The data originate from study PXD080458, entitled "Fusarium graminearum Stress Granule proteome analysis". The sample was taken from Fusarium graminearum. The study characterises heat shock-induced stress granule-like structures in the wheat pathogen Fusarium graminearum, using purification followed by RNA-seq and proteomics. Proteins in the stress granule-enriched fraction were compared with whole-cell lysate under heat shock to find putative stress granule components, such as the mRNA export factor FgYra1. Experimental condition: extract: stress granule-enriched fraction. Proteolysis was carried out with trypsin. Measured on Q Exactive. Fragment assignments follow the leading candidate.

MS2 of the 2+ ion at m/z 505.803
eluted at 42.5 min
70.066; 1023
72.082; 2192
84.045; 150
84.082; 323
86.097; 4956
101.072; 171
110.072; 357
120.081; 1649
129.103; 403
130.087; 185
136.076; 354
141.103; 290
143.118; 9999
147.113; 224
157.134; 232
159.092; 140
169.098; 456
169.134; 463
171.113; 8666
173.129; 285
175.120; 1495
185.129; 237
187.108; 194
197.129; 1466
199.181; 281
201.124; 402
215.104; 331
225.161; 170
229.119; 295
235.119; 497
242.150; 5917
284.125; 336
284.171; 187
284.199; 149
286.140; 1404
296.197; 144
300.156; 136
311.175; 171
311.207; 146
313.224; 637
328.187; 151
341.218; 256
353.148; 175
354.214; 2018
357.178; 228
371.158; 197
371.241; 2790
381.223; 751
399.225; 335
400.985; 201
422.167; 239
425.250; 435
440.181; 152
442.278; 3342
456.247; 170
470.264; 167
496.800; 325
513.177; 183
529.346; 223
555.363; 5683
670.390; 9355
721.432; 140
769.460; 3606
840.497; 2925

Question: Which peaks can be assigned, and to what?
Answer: 70.066 imm P | 72.082 imm V | 86.097 imm L/I | 141.103 int AP-CO | 143.118 a2 | 157.134 int LA-CO | 169.098 int AP | 169.134 int PV-CO | 171.113 b2 | 175.120 y1 | 185.129 int LA | 187.108 int VD-CO | 197.129 int PV | 201.124 int DL-CO | 215.104 int VD | 229.119 int DL | 242.150 b3 | 284.199 int LAV | 286.140 int AVD | 300.156 int DLA | 313.224 a4 | 328.187 int VDL | 341.218 b4 | 354.214 y3-NH3 | 371.241 y3 | 399.225 int LAVD | 425.250 y4-NH3 | 442.278 y4 | 456.247 b5 | 496.800 precursor-H2O^2 | 555.363 y5 | 670.390 y6 | 769.460 y7 | 840.497 y8

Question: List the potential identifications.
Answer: GLAVDLAPVR, secure, 99%

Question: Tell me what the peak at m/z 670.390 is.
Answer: m/z 670.390 = y6; the last 6 residues (DLAPVR), charge 1+.